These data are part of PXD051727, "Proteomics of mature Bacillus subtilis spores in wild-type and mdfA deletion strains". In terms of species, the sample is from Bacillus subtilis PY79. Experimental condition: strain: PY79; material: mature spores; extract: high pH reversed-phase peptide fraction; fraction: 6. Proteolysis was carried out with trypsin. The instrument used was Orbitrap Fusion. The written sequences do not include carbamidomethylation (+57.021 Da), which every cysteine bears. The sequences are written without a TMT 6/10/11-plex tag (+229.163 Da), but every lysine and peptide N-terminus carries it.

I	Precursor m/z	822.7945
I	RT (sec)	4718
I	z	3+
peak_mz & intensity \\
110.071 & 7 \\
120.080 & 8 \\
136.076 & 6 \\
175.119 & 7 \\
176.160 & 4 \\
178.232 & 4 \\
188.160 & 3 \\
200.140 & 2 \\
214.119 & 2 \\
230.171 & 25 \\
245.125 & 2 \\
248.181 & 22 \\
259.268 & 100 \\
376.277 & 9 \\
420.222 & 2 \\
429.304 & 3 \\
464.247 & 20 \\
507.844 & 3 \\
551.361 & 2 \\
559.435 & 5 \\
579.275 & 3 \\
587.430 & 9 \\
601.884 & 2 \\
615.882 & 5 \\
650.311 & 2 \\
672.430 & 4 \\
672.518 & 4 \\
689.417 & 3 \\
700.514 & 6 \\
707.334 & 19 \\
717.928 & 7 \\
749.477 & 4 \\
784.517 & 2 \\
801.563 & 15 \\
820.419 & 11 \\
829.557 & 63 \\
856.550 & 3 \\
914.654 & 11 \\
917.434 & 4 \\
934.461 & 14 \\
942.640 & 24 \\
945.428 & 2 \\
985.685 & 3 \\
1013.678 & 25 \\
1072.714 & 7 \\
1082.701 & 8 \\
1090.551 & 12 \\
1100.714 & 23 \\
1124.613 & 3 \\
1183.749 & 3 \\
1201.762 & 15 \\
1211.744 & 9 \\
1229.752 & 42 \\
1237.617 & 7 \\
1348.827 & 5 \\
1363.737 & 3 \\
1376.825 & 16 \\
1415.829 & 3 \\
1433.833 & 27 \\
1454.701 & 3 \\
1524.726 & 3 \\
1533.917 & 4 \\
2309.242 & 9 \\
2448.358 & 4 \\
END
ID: KLEIASEFGVNLGADTTSR (99%)
Modified residues: only the fixed ones; Error: +3.5 ppm; Matched intensity: 65%; Backbone bonds with an ion: 16 of 18; Neutral mass: 2465.362 Da; Order taken from the database: T16-S18
Identified fragments:
829.557  b3
1229.752  b7
1433.833  b9
230.171  cleaved tag
1013.678  b5
942.640  b4
1100.714  b6
464.247  y4
707.334  y7
1376.825  b8
1201.762  a7
801.563  a3
934.461  y9
1090.551  y11
820.419  y8
587.430  b1
1211.744  b7-18
1082.701  b6-18
120.080  imm F
1072.714  a6
1237.617  y12
175.119  y1
700.514  b2
1348.827  a8
559.435  a1
672.518  a2
917.434  y9-17
985.685  a5
1415.829  b9-18
1524.726  y15
579.275  y5
245.125  y2-17
650.311  y6
214.119  int VN